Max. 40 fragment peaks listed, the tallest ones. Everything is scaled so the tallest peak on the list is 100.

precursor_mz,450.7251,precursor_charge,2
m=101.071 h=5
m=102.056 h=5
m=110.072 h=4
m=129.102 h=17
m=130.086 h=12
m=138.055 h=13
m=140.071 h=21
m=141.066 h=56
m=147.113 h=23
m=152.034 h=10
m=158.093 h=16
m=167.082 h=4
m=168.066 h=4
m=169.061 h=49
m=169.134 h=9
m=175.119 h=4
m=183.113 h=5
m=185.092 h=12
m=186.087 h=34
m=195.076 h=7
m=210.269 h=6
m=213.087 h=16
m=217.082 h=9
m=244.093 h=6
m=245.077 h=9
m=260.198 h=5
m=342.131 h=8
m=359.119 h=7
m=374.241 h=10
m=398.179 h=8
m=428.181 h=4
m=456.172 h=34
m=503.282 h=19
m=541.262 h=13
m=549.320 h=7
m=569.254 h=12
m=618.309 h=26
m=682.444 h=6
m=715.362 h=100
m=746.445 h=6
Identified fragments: 147.113 is y1 +K, 260.198 is y2 +I, 374.241 is y3 +N, 503.282 is y4 +E, 618.309 is y5 +D, 715.362 is y6 +P, 186.087 is b2 +AN, 129.102 is y1-H2O, 130.086 is y1-NH3, 169.061 is b2-NH3, 158.093 is a2, 185.092 is internal PD-CO, 213.087 is internal PD, 217.082 is internal DE-CO, 244.093 is internal EN, 245.077 is internal DE, 342.131 is internal PDE, 359.119 is internal DEN, 456.172 is internal NPDE, 569.254 is internal PDENI, 102.056 is imm. E
Peptide call: ANPDENIK
Certainty: near certain
Also possible: none
Modifications: none | Mass error: +0.9 ppm | Cleavages seen: 6 of 7 | Protein match: Bifunctional cytochrome P450/NADPH--P450 reductase 2 (cypB, O08336) | Protein's organism: Bacillus subtilis | Precursor neutral mass: 899.436 Da

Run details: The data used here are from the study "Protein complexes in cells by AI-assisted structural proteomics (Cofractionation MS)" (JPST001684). Sample source (organism): Bacillus subtilis subsp. subtilis str. 168. The digestion used trypsin. Instrument = Q Exactive.